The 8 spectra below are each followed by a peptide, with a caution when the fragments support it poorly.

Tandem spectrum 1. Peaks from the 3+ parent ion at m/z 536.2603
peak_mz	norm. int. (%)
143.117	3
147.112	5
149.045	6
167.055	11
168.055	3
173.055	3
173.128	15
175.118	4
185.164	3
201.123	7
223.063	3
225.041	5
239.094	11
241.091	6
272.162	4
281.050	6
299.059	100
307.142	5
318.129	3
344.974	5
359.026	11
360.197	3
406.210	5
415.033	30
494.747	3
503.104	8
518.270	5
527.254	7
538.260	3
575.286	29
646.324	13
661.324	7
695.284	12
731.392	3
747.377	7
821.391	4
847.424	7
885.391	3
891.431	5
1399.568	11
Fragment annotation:
575.286 y6
173.128 a2
646.324 y7
201.123 b2
747.377 y8
518.270 y5
272.162 b3
175.118 y1
360.197 y3
Possible sequences:
- SLAASTAEETAGSAQGR (prob. 0.99)
Intensity explained: 23%

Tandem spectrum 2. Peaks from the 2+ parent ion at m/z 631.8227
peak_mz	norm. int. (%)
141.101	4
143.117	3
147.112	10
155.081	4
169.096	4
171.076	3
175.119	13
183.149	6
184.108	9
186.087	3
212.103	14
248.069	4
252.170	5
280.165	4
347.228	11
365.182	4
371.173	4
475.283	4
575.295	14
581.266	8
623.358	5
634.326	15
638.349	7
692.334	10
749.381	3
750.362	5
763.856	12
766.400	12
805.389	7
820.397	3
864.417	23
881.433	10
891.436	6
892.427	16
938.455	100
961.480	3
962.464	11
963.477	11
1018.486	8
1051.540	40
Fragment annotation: nothing assigned
Possible sequences: no confident match

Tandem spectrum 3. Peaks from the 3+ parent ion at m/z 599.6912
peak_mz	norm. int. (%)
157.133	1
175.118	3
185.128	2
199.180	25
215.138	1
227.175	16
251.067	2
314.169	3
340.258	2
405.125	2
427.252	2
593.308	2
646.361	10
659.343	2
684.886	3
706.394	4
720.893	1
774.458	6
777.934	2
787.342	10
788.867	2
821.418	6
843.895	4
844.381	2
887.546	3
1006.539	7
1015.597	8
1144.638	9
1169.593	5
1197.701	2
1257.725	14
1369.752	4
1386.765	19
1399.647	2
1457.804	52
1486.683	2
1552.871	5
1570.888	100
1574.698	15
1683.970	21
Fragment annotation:
1570.888 y14
1457.804 y13
199.180 a2
1683.970 y15
1386.765 y12
227.175 b2
1257.725 y11
646.361 y6
1144.638 y10
1015.597 y9
774.458 y7
1552.871 y14-H2O
314.169 internal-LAE
175.118 y1
887.546 y8
684.886 y12-H2O^2
185.128 internal-LA
427.252 internal-LLAE
340.258 b3
720.893 y13-NH3^2
157.133 internal-LA-CO
Possible sequences:
- ILLAELEQLKGQGK[Methyl]SR (prob. 0.80)

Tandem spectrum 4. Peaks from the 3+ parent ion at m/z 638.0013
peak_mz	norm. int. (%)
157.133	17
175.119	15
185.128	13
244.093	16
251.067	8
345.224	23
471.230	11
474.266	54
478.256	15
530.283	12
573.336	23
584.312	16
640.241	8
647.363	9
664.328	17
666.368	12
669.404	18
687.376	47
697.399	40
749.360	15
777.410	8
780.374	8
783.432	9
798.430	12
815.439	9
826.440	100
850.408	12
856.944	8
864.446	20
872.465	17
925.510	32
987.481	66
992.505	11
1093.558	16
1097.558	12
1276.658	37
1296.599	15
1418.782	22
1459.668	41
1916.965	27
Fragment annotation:
826.440 b7
987.481 y9
474.266 y4
687.376 y6
697.399 b6
925.510 b8
573.336 y5
345.224 y3
669.404 a6
872.465 y8
584.312 b5
244.093 internal-QD
175.119 y1
1097.558 b10
471.230 b4
815.439 y7
856.944 y15^2
Possible sequences:
- AQDRLIEVN[Deamidated]GQNVEGLR (prob. 0.99)
Intensity explained: 58%

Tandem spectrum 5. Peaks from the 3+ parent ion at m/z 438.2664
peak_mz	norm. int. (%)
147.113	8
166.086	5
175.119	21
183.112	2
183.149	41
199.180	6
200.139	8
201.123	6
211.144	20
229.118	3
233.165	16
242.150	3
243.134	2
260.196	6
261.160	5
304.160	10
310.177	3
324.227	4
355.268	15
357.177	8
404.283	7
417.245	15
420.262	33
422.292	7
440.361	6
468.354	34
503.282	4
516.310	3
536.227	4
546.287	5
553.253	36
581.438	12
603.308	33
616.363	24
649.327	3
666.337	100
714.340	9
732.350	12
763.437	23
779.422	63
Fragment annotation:
468.354 b4
603.308 y5
175.119 y1
355.268 b3
417.245 y3
732.350 y6
581.438 b5
304.160 y2
714.340 y6-H2O
440.361 a4
546.287 y4
Possible sequences:
- K[Methyl]LVILEGELER (prob. 0.85)
Intensity explained: 28%

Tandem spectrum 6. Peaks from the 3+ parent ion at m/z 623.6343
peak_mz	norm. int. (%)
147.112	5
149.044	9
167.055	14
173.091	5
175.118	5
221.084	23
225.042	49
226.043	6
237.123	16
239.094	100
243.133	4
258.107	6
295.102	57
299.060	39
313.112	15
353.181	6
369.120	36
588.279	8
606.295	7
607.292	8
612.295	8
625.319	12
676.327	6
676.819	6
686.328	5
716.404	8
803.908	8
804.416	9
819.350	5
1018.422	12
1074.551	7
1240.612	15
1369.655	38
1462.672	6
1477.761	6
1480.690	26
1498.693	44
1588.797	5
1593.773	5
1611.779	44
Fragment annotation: nothing assigned
Possible sequences: no reliable match

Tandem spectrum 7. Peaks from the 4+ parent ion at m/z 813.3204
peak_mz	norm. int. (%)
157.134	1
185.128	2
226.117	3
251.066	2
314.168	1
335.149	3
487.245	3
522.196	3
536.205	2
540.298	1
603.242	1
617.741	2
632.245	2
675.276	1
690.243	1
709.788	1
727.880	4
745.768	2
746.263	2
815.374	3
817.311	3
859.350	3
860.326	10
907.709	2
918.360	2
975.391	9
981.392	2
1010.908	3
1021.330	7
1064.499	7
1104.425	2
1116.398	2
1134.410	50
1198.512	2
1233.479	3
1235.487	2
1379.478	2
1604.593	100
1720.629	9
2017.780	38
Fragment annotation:
1604.593 y13
1134.410 b9
2017.780 y18
860.326 y14^2
975.391 y8
1233.479 b10
859.350 b7
226.117 internal-PQ
817.311 y6
335.149 y2
487.245 b4
1116.398 b9-H2O
746.263 y12-NH3^2 iso1
1379.478 y11
918.360 y7
185.128 internal-AL
1104.425 y9
745.768 y12-NH3^2
632.245 y4
157.134 internal-AL-CO
690.243 y11^2
709.788 b13^2
Possible sequences:
- LGC[Carbamidomethyl]RPC[Carbamidomethyl]DC[Carbamidomethyl]DVGGALDPQC[Carbamidomethyl]DEGTGQC[Carbamidomethyl]HC[Carbamidomethyl]R (prob. 0.99)
Intensity explained: 82%

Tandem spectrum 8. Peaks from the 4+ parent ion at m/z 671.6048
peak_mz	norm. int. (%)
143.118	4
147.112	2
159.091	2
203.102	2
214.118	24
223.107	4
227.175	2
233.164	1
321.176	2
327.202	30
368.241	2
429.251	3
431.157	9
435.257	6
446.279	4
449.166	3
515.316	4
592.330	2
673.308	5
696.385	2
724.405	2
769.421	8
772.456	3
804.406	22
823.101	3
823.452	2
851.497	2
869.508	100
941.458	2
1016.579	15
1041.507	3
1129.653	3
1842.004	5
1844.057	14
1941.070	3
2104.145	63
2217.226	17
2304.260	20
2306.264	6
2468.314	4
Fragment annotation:
2104.145 y18
804.406 y8
2304.260 y20
2217.226 y19
1842.004 y16
143.118 K(ac) immonium
449.166 b4-H2O
823.101 y21^3
1941.070 y17
592.330 y6
147.112 y1
696.385 y13-H2O^2
941.458 y9
321.176 y3
Possible sequences:
- ESYSIYVYK[Acetyl]VLKQVHPDTGISSK (prob. 0.45)
- ESYSIYVYKVLK[Acetyl]QVHPDTGISSK (prob. 0.40)
The site of the modification is ambiguous.

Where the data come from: Species: Homo sapiens. The digest was prepared with trypsin. Run on Q Exactive.